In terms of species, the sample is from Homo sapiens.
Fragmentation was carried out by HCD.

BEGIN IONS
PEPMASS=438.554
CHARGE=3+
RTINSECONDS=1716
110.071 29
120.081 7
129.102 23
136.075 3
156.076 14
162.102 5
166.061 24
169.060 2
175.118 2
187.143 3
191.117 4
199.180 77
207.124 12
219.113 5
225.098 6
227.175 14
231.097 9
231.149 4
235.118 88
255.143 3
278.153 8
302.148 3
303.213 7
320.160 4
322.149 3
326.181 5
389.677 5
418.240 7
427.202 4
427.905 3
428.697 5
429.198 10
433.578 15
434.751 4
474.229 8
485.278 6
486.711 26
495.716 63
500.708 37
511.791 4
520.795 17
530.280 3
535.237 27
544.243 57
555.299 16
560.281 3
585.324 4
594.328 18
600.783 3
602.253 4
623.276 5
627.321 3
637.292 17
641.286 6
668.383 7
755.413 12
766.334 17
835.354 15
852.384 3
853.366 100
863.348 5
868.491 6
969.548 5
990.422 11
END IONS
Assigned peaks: y2 = 231.097, y4 = 474.229, y5 = 637.292, y6 = 766.334, y7 = 853.366, y8 = 990.422, y8²⁺ = 495.716, y9²⁺ = 544.243, y10²⁺ = 600.783, b2 = 227.175, b4²⁺ = 231.149, y7-H2O = 835.354, y8-H2O²⁺ = 486.711, y9-H2O²⁺ = 535.237, a2 = 199.180, internal PH-CO = 207.124, internal HS = 225.098, internal PH = 235.118, internal PHS = 322.149, Imm-H = 110.071, Imm-Y = 136.075
Candidate: LLPHSEYSRPN(+0.98) - 99%
Modified residues: deamidation on N11 | Molecular formula: C58H88N16O19 | Explained intensity: 64% | Backbone bonds with an ion: 8 of 10 | Protein match: WD repeat-containing protein 20 (WDR20, Q8TBZ3) | Species: Homo sapiens | Neutral mass: 1312.640 Da
Likely interfering peptide: KFATLSLHDRK, charge 3, m/z 439.25; its peaks: y2 = 303.213, y3 = 418.240, y4 = 555.299, y5 = 668.383, y6 = 755.413, y8 = 969.548